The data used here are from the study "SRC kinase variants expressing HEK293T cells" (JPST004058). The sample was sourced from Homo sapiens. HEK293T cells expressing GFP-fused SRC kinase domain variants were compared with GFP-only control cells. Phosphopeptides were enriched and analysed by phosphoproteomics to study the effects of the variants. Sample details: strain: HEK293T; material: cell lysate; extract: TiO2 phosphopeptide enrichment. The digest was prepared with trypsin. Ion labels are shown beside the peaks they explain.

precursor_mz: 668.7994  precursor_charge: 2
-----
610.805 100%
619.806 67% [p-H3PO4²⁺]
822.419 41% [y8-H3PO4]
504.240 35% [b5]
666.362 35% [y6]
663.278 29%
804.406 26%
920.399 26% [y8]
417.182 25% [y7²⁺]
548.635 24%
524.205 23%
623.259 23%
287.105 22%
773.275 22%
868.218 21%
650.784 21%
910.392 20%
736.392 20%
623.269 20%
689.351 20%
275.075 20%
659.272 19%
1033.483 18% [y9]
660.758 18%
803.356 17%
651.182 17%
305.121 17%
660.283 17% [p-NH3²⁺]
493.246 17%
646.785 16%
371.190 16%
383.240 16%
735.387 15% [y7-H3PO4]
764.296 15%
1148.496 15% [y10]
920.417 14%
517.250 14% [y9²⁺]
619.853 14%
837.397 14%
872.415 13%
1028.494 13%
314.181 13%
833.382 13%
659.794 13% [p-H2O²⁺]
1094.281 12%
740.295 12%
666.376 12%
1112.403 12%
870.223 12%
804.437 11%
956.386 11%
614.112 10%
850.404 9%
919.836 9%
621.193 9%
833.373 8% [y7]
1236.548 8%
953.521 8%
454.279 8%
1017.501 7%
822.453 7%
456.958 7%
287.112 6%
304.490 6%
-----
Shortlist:
* TSDISS[Phospho]PIGSHR (0.85)
Modified residues: phosphorylation on S6; Theoretical neutral mass: 1335.5820 Da; Error: +1.7 ppm; Explained intensity: 28%; Backbone bonds with an ion: 5 of 11; Protein match: Zinc finger protein Rlf (RLF, Q13129); Taxon: Homo sapiens; Measured neutral mass: 1335.584 Da; Residues whose order the peaks leave open: T1-S2, P7-R12